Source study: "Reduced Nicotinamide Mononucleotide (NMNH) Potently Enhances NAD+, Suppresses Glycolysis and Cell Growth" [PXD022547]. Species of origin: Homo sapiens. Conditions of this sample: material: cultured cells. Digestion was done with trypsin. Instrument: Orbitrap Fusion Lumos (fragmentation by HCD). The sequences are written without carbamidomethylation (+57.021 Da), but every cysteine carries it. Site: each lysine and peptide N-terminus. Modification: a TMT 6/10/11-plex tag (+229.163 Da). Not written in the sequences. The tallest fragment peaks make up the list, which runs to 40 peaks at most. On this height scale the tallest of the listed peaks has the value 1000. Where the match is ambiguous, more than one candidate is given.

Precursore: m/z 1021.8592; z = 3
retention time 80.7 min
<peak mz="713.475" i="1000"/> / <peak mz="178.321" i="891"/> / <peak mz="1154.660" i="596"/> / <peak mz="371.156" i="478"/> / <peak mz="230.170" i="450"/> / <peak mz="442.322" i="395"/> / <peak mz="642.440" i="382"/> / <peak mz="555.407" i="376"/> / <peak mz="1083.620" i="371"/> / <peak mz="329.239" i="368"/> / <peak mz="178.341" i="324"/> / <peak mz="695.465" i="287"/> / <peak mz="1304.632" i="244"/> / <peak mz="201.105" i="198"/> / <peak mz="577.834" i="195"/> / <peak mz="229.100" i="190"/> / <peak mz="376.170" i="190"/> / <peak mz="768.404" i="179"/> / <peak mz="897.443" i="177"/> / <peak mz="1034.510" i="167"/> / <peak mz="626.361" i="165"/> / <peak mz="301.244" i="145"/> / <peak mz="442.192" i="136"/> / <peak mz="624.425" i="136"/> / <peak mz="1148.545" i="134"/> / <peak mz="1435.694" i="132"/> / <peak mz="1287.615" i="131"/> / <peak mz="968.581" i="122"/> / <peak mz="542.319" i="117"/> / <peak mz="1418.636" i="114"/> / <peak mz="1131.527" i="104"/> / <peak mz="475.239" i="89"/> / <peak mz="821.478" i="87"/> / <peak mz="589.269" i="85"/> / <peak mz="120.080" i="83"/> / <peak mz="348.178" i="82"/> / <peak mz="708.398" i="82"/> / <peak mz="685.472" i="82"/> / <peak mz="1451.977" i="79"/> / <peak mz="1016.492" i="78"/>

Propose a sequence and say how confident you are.
VIISAPSADAPMFVMGVNHEKYDN, 99%

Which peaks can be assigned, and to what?
b5 at 713.48, b10 at 1154.66, int PSAD at 371.16, cleaved tag at 230.17, b2 at 442.32, b4 at 642.44, b3 at 555.41, b9 at 1083.62, b1 at 329.24, b5-H2O at 695.47, y9 at 1304.63, int PM-CO at 201.11, int PM at 229.10, int PMF at 376.17, y4 at 768.40, y5 at 897.44, y6 at 1034.51, a1 at 301.24, int PSADA at 442.19, b4-H2O at 624.43, y7 at 1148.55, y10 at 1435.69, y9-NH3 at 1287.62, b8 at 968.58, y10-NH3 at 1418.64, y7-NH3 at 1131.53, int PMFV at 475.24, immonium F at 120.08, y6-H2O at 1016.49